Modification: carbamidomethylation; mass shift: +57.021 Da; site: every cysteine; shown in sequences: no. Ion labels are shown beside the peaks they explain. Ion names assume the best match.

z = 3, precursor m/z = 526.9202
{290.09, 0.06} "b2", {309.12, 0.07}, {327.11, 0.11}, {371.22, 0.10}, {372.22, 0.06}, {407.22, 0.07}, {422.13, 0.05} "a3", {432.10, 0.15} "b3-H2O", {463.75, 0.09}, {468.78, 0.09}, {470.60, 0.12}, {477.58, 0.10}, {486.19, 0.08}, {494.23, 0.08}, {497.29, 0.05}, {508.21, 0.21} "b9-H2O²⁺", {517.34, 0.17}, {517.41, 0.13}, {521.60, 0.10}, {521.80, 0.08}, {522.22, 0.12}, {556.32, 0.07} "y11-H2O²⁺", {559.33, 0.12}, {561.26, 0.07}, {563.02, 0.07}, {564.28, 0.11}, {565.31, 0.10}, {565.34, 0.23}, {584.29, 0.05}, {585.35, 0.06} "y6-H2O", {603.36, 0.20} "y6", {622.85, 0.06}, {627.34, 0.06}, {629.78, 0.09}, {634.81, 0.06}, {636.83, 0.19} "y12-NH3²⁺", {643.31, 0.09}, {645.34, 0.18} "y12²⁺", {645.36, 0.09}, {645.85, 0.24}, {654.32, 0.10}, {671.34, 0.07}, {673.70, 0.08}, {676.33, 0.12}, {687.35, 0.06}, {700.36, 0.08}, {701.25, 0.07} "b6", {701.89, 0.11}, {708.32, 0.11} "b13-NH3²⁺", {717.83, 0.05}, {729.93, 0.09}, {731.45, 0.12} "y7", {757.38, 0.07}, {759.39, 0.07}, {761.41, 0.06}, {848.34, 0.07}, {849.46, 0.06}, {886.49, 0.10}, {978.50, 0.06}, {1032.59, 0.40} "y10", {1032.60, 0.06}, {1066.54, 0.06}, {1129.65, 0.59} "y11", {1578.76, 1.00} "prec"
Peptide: CECPPGFKGDGVKK
Est. probability: 0.90
PTMs: only the fixed ones; Matched intensity: 44%; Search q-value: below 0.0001

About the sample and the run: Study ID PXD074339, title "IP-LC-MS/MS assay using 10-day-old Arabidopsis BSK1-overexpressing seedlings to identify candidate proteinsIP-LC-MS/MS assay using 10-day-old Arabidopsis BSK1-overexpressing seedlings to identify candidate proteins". In terms of species, the sample is from Arabidopsis thaliana. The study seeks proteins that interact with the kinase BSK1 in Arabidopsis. Peptides were produced with trypsin as the protease. Note that the data were acquired on timsTOF Pro with CID fragmentation.